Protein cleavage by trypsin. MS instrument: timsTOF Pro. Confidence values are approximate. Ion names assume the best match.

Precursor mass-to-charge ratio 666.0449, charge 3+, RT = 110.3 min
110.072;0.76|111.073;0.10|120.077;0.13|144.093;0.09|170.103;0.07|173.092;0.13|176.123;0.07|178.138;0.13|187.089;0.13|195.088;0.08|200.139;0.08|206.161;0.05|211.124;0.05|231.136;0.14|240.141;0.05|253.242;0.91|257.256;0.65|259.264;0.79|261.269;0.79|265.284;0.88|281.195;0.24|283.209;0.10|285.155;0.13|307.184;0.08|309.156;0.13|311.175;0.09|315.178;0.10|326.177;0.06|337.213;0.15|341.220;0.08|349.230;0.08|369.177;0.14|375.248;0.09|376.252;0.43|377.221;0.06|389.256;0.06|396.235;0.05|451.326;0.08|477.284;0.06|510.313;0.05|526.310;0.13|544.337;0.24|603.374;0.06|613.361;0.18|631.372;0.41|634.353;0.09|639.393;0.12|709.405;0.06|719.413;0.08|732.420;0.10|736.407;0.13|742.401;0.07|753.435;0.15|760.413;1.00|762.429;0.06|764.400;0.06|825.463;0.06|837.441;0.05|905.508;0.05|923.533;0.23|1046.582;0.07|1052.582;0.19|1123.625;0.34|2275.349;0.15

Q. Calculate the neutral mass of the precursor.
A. Result 1995.113 Da; calc: (m/z − 1.00728) × 3.

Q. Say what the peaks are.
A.
760.413 b5
110.072 immonium H
376.252 b1
631.372 b4
1123.625 y10
544.337 b3
923.533 y8
1052.582 y9
613.361 b4-H2O
753.435 y6
526.310 y4
736.407 y6-NH3
285.155 internal GLN
639.393 y5
732.420 a5
341.220 internal LNL
742.401 b5-H2O
389.256 y3
603.374 a4
377.221 y6++

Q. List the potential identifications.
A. (tmtpro)-APASEIAEGLNLHTIR
Match probability: 99%

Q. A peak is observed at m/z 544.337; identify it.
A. Ion: b3. m/z: 544.337. Corresponds to the first 3 residues (APA), charge 1+.

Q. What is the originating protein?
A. ADP-ribosylation factor-like protein 3 (Arl3, G3I757), residues 134 to 149 (not unique: other genes encoding it, 1).

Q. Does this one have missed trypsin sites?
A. Missed sites: 0.

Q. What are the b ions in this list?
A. b1, b3, b4 and b5.